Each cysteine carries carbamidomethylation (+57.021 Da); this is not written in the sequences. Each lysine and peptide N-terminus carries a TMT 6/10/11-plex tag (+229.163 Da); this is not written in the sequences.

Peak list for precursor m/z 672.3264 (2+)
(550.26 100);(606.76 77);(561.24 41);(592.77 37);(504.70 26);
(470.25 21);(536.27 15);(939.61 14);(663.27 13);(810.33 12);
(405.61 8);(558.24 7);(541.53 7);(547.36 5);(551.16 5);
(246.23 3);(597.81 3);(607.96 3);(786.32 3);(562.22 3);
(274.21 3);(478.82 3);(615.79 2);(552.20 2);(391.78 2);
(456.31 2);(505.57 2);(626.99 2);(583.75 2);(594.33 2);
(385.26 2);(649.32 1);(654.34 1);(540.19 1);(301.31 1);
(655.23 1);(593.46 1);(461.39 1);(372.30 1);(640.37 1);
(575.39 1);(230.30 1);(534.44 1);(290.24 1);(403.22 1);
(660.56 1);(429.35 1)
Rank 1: AAGEDHECIL, 0.99
Mods: only the fixed ones; Chemical formula: C53[13C]4H91N14[15N]O20S; Calculated monoisotopic mass: 1342.6390 Da; Share of listed intensity explained: 55%; From protein: Tenascin (PAPYR_951, A0ABQ8UT77); Protein's organism: Paratrimastix pyriformis; Observed mass: 1342.638 Da; Termini: one end was not made by the enzyme
Matched peaks: 550.26 b8^2, 606.76 b9^2, 470.25 b7^2, 939.61 b7, 663.27 precursor-H2O^2, 810.33 b6, 558.24 b4, 786.32 y6

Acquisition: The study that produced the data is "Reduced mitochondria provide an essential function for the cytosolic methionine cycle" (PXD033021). Species of origin: Paratrimastix pyriformis. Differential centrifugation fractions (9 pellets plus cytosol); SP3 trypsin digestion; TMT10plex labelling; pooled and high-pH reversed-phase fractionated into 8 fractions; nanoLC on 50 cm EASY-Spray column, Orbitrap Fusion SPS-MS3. The sample: material: cells; tmt channels: differential centrifugation subcellular fractions (LOPIT). Digestion of the proteins employed trypsin. Peptides were fragmented with CID and the spectra were recorded on Orbitrap Fusion. Fragment masses are of low resolution, good to about 0.5 m/z.